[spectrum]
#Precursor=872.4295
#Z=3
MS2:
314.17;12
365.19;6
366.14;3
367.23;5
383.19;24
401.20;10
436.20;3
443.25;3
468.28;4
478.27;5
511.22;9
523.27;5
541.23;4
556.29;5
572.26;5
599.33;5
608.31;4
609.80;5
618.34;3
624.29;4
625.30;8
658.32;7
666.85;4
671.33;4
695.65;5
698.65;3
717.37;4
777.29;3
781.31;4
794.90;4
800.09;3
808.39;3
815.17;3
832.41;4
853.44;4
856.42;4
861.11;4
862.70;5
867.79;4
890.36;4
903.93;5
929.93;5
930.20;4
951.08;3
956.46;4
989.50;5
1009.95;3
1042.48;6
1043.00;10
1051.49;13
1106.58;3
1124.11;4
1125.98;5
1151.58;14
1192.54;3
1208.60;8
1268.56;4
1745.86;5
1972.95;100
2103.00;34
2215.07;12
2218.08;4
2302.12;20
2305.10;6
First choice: EALSIEPTDAWSVHTVAHVHEMR
P(correct): 90%
Molecular formula: C114H175N33O36S
Monoisotopic mass: 2614.2598 Da
Precursor mass error: +2.6 ppm
Cleavages seen: 9 of 22
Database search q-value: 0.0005
Source protein: Tetratricopeptide repeat protein 38 (Ttc38, A3KMP2)
Protein positions: 201-223
Organism: Mus musculus
Neutral mass: 2614.267 Da
Residues the ladder does not order: E1-L3, P7-D9, W11-A17, H20-R23
Fragment assignments:
mz,ion
572.26,y4
671.33,y5
808.39,y6
794.90,y13²⁺
1972.95,y17
1051.49,y18²⁺
2215.07,y19
2302.12,y20
314.17,b3
401.20,b4
956.46,b9
929.93,y16-NH3²⁺
1042.48,y18-H2O²⁺
1043.00,y18-NH3²⁺
383.19,b4-H2O

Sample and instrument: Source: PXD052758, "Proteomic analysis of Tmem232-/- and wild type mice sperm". The sample was obtained from Mus musculus. Experimental condition: material: sperm from caudal epididymis; time: 8 weeks old; multiplexed genotypes: Tmem232 knockout and wild type. The digestion used trypsin. The data come from timsTOF Pro. Note that fragments of known charge are reported as if singly charged.